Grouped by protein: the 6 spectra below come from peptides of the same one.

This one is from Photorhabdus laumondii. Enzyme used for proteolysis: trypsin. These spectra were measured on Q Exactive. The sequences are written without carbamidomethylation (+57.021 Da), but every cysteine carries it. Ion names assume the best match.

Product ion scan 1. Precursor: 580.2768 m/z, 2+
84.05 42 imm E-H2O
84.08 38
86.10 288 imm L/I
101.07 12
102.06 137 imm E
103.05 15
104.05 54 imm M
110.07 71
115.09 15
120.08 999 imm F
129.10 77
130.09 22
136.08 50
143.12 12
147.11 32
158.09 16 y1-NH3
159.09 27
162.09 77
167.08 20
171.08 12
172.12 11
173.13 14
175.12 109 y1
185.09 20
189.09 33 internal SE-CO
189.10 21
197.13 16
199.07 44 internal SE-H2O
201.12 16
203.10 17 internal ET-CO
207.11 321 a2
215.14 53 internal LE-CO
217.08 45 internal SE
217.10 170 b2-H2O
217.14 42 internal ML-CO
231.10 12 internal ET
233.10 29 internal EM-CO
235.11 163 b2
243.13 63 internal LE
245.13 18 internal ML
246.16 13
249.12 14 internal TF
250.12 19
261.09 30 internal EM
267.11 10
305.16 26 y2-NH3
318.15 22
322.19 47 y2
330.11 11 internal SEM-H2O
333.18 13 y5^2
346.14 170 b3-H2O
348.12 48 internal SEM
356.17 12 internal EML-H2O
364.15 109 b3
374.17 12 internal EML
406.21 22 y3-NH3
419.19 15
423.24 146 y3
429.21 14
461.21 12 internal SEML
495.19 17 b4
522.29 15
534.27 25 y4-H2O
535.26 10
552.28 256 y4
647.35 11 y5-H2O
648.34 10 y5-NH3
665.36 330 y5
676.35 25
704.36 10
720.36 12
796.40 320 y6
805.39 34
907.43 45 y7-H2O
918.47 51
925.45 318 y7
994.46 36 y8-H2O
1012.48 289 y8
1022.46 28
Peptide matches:
- FSEMLETFR (confidence 99%)

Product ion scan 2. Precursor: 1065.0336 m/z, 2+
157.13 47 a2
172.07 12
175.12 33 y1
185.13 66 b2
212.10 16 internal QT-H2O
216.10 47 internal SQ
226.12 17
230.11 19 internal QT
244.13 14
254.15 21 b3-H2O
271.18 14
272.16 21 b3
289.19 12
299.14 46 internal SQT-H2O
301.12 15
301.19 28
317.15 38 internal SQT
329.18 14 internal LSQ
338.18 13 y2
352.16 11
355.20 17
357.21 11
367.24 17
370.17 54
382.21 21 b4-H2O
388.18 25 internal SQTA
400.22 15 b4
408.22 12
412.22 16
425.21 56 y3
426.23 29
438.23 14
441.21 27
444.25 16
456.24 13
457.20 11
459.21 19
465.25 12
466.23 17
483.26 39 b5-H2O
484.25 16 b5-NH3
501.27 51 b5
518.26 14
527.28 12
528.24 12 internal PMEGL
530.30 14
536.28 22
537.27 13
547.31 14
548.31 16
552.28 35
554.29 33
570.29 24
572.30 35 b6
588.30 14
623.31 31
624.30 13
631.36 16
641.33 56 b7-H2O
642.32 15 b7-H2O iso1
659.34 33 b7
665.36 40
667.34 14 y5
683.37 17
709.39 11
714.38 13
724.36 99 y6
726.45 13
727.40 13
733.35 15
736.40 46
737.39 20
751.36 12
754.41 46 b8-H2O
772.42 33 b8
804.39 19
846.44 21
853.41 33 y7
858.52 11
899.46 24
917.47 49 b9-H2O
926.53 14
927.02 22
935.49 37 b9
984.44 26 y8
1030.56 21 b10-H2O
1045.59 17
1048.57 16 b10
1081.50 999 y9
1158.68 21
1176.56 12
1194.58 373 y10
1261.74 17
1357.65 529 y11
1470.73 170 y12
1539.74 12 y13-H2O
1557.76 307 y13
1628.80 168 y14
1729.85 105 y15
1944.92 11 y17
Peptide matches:
- ALSQTASLYLPMEGLESYR (confidence 99%)

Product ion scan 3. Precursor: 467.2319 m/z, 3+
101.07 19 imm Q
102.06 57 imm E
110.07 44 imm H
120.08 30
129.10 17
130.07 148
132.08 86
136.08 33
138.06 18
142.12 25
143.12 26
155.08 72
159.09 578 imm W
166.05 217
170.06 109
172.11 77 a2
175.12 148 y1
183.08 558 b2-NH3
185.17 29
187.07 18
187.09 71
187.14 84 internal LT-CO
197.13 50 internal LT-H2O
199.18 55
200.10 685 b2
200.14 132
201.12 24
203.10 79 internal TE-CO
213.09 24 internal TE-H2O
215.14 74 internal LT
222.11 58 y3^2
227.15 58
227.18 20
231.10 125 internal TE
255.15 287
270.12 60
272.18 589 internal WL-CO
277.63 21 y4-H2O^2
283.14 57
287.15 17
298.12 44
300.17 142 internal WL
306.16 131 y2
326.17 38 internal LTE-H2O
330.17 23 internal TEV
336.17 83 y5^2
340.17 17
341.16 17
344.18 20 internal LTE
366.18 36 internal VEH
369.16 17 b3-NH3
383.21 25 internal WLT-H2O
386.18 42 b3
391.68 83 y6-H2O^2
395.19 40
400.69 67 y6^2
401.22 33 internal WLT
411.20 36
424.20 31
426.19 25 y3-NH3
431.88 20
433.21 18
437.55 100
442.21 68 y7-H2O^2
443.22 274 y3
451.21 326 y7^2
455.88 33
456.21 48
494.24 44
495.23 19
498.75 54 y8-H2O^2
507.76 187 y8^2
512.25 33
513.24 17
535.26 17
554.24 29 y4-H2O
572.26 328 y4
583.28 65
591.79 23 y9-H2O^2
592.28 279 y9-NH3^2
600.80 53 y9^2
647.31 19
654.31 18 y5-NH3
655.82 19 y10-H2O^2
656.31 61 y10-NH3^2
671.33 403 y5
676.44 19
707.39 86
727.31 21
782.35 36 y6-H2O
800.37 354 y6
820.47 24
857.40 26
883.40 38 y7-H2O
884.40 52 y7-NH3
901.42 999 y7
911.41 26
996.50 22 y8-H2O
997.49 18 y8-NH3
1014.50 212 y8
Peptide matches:
- AQWLTEVEHMR (confidence 99%)

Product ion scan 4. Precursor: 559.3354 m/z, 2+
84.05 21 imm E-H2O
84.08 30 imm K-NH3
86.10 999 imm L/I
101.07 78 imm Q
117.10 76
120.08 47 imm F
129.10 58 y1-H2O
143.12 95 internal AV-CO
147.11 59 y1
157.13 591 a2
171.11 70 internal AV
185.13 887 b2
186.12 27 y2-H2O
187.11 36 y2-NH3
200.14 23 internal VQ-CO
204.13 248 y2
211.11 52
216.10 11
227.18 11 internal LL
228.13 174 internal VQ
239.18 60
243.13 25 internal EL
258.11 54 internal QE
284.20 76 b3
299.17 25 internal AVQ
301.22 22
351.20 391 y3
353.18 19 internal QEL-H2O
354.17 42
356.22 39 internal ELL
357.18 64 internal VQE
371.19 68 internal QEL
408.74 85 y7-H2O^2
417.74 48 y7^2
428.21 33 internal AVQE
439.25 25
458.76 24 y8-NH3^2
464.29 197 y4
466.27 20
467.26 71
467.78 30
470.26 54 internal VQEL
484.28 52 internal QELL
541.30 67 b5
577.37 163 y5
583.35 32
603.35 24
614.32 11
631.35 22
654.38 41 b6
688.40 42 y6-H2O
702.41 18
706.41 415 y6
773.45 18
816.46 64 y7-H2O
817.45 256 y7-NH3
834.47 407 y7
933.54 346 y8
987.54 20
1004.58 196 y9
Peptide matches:
- LAVQELLFGK (confidence 99%)

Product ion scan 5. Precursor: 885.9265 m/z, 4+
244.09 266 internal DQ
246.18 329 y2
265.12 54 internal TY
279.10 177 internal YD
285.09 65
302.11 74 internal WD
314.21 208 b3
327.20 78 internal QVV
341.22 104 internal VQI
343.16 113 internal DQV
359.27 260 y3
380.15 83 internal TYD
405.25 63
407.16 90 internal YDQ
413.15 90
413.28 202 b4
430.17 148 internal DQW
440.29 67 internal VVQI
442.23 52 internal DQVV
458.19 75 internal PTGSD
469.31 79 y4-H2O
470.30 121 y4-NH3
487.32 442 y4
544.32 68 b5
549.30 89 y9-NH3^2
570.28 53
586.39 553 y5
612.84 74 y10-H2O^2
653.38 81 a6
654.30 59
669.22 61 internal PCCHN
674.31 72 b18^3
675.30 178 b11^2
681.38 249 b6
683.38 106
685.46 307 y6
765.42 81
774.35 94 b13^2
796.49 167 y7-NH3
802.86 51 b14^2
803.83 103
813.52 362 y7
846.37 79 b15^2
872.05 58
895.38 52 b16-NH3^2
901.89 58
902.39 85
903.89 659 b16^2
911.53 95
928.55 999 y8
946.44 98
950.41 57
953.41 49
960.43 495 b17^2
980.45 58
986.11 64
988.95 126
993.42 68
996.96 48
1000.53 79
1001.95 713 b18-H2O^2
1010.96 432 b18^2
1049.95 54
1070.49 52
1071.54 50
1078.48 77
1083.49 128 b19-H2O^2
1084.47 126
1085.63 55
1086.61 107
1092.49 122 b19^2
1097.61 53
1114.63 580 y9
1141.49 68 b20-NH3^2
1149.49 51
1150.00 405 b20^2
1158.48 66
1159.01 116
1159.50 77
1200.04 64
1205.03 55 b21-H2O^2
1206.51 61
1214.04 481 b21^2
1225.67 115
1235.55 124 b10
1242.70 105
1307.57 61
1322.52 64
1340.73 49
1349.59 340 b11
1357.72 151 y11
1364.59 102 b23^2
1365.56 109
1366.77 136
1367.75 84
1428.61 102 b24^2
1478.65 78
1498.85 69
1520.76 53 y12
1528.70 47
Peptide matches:
- SIIVMHPCCHNPTGSDLTYDQWDQVVQIVK (confidence 99%)

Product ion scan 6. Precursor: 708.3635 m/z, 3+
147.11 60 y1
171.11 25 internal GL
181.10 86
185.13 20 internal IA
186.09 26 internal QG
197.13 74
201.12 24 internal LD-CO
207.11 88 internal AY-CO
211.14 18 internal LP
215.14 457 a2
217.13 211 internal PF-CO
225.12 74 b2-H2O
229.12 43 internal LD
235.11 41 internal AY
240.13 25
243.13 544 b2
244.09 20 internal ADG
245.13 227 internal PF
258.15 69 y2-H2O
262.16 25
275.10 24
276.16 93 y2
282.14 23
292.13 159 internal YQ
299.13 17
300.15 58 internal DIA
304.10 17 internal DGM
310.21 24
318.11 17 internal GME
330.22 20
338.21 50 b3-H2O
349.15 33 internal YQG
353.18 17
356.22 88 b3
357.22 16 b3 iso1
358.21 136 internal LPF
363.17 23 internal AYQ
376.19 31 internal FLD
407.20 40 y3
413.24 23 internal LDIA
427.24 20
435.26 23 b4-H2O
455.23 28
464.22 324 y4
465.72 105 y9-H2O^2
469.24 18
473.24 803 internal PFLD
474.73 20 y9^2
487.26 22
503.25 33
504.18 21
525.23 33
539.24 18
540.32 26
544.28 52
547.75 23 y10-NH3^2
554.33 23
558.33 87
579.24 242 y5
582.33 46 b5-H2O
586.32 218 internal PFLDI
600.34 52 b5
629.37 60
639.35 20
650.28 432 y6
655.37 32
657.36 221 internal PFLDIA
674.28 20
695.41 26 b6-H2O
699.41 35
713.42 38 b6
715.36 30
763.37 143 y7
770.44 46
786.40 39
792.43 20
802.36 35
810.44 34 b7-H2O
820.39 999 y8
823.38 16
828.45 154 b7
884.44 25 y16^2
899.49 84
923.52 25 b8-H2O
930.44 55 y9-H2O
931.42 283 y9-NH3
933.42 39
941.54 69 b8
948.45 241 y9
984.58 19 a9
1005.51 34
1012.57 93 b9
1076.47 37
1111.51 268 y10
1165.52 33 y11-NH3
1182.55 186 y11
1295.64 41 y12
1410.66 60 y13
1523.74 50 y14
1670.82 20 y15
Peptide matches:
- ELLPFLDIAYQGLADGMEK (confidence 99%)

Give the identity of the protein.
Aminotransferase (GPY51_22865, A0A6L9JV36).

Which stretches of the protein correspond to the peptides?
ALSQTASLYLPMEGLESYR (58-76), LAVQELLFGK (77-86), FSEMLETFR (160-168), SIIVMHPCCHNPTGSDLTYDQWDQVVQIVK (174-203), ELLPFLDIAYQGLADGMEK (206-224), AQWLTEVEHMR (306-316).

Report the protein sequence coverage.
25% of the sequence (98 out of 399 residues).